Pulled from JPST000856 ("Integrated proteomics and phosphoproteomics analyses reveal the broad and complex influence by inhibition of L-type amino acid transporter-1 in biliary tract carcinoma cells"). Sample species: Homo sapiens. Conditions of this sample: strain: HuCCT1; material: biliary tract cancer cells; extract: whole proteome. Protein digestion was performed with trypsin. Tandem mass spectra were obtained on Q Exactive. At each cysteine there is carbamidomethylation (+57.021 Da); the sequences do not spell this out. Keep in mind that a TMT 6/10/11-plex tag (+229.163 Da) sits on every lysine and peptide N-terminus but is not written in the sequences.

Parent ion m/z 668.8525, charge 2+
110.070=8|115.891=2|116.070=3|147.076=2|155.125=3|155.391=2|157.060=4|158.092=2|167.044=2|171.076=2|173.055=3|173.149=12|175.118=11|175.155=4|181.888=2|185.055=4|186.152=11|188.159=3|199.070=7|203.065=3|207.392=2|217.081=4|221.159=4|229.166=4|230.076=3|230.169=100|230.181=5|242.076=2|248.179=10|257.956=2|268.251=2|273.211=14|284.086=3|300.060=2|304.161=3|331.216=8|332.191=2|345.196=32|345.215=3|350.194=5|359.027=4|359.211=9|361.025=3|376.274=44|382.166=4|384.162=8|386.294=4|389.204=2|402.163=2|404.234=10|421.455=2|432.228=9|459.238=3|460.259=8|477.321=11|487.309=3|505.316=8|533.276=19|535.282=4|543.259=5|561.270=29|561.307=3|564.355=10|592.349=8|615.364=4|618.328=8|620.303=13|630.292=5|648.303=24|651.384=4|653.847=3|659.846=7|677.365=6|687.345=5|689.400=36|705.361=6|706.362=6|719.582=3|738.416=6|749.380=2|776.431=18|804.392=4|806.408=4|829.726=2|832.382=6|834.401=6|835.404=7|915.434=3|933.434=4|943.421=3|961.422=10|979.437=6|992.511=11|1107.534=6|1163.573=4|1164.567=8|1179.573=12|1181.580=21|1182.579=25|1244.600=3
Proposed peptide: DSESPSQ(deam)K
Confidence in the match: confident, 99%
Runners-up: none
Modified residues: deamidation on Q7
Molecular formula: C50[13C]8H95N11[15N]2O22
Mass error: -1.4 ppm
Share of listed intensity explained: 50%
Bond coverage: 7 of 7
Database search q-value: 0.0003
Protein: Treacle protein (TCOF1, Q13428)
Protein's organism: Homo sapiens
Residues the ladder does not order: none
Fragment annotation: tag ion = 230.17, b1 = 345.20, y1 = 376.27, a2 = 404.23, b2 = 432.23, y2-H2O = 487.31, y2 = 505.32, a3 = 533.28, b3-H2O = 543.26, b3 = 561.27, y3 = 592.35, a4 = 620.30, b4-H2O = 630.29, b4 = 648.30, p-H2O(2+) = 659.85, y4 = 689.40, y5 = 776.43, a6 = 804.39, b6 = 832.38, a7 = 933.43, b7-H2O = 943.42, b7 = 961.42, y7 = 992.51